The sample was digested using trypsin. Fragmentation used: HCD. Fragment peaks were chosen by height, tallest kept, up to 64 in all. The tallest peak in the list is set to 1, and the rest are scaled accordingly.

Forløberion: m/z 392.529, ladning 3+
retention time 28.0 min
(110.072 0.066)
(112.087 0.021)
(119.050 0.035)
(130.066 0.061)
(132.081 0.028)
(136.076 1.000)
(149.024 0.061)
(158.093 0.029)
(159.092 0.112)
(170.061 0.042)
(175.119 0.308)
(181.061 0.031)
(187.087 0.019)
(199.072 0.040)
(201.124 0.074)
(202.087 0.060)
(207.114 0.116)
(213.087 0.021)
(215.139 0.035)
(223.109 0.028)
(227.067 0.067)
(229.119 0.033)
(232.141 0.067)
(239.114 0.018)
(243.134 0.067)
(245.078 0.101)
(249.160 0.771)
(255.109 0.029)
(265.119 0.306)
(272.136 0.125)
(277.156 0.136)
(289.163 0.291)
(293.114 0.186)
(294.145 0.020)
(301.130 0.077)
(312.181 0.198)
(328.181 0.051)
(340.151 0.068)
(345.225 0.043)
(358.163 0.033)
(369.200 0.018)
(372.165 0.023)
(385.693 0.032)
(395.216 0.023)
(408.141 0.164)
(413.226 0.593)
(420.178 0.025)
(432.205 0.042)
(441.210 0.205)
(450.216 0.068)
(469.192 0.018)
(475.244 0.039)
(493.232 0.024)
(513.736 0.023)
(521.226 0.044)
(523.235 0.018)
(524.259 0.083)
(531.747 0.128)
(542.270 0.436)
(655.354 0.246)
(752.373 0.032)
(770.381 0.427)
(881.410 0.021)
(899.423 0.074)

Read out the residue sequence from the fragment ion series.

Precursor (3+) at m/z 392.529: neutral mass 1174.565 Da.

y series, C-terminal residue first, counted from water plus a proton (19.018):
y1 175.119: +156.101 = R
y2 312.181: +137.062 = H
y3 413.226: +101.045 = T
y4 542.270: +129.044 = E
y5 655.354: +113.084 = L/I
y6 770.381: +115.027 = D
y7 899.423: +129.042 = a mass that would fit E
Step from the last y ion to MH+: 276.15 = possibly L/I + Y

Stepping through the b ions from the N-terminus, beginning from a proton (1.007):
b2 277.156: +276.149 = possibly L/I + Y
b4 521.226: +244.070 = possibly D + E, or M(+15.99) + P

Reading, N- to C-terminus: [276.149 Da][129.042 Da]DLETHR (unresolved stretches are given as masses). Each L may be isoleucine.

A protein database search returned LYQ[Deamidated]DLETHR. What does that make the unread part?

- LY: calculated 276.147, observed 276.149
- Q[Deamidated]: calculated 129.043, observed 129.042
The peptide's calculated mass is 1174.562 Da.

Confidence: firm, 99%
Peak identities: H immonium = 110.072, R-NH3 immonium = 112.087, Y immonium = 136.076, y1-NH3 = 158.093, y1 = 175.119, int(DL-CO) = 201.124, int(LE-CO) = 215.139, int(DL) = 229.119, int(TH) = 239.114, int(LE) = 243.134, int(Q[Deamidated]D) = 245.078, a2 = 249.160, int(YQ[Deamidated]-CO) = 265.119, b2 = 277.156, int(YQ[Deamidated]) = 293.114, y2 = 312.181, y5^2 = 328.181, int(Q[Deamidated]DL) = 358.163, y6^2 = 385.693, y3-H2O = 395.216, int(YQ[Deamidated]D) = 408.141, y3 = 413.226, y7-H2O^2 = 441.210, y7^2 = 450.216, a4 = 493.232, b4 = 521.226, y8-NH3^2 = 523.235, y4-H2O = 524.259, y8^2 = 531.747, y4 = 542.270, y5 = 655.354, y6-H2O = 752.373, y6 = 770.381, y7-H2O = 881.410, y7 = 899.423